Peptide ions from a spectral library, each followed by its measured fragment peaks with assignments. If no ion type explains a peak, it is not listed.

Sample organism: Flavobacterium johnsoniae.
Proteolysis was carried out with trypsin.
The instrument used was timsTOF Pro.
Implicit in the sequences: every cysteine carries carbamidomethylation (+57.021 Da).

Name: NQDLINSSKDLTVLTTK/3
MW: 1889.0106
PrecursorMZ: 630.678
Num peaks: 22
349.2020 15 y3
358.1319 17 b3
458.2651 9 internal KDLT
471.2164 9 b4
509.8076 7 y9++
561.3619 28 y5
587.8470 9 y11-H2O++
596.8460 6 y11++
625.0091 25 precursor-NH3+++
644.3897 10 y6-H2O
644.8509 6 y12-H2O++
645.3536 8 y12-NH3++
662.4143 23 y6
766.9506 6 y14++
888.5016 11 y16++
890.5092 41 y8
1306.7302 71 y12
1419.8069 58 y13
1629.8977 29 y15-H2O
1647.9203 100 y15
1758.9556 85 y16-NH3
1890.0281 60 precursor
Match probability: 99%

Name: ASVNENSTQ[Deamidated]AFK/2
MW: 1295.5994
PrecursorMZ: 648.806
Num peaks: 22
294.1782 15 y2
365.2111 23 y3
372.1891 15 b4
483.2162 19 b5-H2O
484.2018 12 b5-NH3
501.2282 34 b5
520.2399 34 y9++
560.7692 27 y10-H2O++
569.7822 39 y10++
595.3148 49 y5
604.7641 36 y11-NH3++
613.2929 45 y11++
640.2911 23 precursor-NH3++
682.3401 39 y6
779.3540 14 y7-NH3
796.3850 100 y7
908.4048 13 y8-NH3
915.3815 21 b9-NH3
925.4407 52 y8
1022.4484 24 y9-NH3
1039.4717 91 y9
1121.5199 14 y10-NH3
Match probability: 95%